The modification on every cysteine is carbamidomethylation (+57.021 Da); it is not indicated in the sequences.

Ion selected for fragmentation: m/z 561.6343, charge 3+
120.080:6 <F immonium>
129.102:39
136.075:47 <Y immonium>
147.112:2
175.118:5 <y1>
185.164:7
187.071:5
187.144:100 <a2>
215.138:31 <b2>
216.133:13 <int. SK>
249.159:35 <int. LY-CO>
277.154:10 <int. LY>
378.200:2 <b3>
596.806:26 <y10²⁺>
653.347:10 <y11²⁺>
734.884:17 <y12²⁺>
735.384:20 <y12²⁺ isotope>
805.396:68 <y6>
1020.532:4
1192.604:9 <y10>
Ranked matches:
1. TLYIATSKPWEFAR: 90%
Chemical formula: C80H119N19O21
Error: -1.0 ppm
Matched intensity: 87%
Protein: 5'-nucleotidase (PP_0094, Q88RN5)

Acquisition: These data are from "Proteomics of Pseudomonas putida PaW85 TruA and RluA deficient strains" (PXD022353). The origin of the sample is Pseudomonas putida KT2440. Digestion was done with trypsin. Which instrument? LTQ Orbitrap XL.